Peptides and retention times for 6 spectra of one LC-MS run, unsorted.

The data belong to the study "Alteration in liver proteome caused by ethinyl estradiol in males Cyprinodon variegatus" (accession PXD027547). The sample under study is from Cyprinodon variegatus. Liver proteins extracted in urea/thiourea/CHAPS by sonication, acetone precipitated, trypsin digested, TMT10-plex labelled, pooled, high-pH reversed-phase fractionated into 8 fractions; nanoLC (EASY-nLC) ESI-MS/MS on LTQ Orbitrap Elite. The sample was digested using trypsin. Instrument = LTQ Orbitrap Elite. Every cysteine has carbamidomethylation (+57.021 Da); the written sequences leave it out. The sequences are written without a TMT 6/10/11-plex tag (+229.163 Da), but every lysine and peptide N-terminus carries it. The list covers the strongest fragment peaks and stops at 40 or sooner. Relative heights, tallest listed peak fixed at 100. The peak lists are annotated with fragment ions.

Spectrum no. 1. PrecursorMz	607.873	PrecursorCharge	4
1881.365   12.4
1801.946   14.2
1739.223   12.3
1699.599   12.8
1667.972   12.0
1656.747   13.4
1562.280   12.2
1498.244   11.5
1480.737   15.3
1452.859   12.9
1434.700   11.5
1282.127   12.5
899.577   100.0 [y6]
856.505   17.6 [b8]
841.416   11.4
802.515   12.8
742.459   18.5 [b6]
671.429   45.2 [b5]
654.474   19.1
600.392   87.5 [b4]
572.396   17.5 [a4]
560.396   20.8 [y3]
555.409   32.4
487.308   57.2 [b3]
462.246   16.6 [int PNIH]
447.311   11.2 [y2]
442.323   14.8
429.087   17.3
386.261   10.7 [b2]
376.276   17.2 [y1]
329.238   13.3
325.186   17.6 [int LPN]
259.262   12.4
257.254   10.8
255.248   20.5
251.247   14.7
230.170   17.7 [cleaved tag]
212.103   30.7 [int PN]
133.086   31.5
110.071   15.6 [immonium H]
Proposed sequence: GVTIAAGGVLPNIHPELLAK 0.99
RT (min): 146.0

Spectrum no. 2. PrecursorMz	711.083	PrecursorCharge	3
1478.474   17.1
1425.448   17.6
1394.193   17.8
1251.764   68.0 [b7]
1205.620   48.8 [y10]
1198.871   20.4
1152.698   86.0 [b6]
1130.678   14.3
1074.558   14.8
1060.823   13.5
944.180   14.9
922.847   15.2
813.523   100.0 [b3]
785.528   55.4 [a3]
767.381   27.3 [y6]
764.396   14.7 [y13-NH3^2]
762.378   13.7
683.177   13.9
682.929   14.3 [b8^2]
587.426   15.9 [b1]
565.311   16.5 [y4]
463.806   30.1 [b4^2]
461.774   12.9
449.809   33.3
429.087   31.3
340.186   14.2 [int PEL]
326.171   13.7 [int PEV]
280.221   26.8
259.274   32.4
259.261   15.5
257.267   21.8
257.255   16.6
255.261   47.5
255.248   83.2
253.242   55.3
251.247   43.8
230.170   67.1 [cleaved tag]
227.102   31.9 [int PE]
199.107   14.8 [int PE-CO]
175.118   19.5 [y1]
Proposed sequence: KPELPEVIAMLNYR 0.99
RT (min): 152.6

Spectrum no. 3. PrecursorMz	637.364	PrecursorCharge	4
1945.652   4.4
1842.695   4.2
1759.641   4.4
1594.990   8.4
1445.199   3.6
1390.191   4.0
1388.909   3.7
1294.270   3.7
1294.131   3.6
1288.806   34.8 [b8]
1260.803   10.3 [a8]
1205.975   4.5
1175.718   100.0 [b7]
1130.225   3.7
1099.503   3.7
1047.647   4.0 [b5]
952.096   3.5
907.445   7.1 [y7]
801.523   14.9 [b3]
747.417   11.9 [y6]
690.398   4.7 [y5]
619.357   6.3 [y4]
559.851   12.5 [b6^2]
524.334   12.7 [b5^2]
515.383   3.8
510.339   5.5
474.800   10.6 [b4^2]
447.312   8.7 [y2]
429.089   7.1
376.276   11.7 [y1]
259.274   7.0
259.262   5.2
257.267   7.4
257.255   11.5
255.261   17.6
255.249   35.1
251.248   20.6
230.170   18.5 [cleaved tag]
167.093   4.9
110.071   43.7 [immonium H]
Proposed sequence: KVDFVAGLHTICGAGDAK 0.99
RT (min): 114.1

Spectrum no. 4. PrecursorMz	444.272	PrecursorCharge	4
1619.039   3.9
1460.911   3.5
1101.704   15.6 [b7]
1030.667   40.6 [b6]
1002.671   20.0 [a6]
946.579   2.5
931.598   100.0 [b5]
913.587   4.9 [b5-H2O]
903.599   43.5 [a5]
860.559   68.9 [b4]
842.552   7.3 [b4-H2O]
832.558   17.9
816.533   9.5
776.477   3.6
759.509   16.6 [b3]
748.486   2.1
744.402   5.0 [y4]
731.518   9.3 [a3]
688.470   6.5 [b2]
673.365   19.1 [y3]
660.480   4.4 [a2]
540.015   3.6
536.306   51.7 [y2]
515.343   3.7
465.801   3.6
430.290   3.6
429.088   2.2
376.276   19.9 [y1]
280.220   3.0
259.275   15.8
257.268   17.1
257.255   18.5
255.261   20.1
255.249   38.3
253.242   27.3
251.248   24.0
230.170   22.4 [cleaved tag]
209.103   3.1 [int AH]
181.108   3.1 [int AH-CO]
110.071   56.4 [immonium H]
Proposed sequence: KTATAVAHCK 0.99
RT (min): 44.8

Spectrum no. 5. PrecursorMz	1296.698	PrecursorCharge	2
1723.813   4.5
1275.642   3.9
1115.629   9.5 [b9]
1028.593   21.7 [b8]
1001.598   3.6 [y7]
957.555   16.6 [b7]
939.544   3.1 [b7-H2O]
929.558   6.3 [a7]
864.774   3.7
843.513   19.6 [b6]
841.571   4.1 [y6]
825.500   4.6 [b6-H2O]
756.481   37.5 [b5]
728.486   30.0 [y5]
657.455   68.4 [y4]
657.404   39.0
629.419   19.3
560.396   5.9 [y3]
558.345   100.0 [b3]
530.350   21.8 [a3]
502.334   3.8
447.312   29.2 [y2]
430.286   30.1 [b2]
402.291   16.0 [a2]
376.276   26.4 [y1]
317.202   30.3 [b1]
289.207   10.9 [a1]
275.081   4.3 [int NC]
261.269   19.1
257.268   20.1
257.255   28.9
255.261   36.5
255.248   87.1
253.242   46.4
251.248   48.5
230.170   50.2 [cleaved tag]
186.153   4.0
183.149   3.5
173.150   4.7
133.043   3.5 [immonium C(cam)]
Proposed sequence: SLQVVSNASCTTNCLAPLAK 0.99
RT (min): 128.6

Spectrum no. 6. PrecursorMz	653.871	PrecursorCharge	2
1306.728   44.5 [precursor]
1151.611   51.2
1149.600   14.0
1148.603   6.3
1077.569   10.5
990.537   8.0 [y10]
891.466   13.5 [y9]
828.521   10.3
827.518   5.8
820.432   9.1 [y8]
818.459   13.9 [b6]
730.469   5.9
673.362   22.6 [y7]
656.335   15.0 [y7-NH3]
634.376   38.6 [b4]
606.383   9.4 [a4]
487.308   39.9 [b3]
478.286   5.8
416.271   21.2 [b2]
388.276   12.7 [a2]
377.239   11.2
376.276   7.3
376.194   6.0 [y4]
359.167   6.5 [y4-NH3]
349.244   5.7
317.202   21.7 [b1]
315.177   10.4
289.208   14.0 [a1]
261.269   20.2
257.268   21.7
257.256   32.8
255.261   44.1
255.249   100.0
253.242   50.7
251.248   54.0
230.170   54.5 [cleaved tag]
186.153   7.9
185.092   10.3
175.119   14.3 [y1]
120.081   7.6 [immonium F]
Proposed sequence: SVAFPSIGSGR 0.99
RT (min): 105.2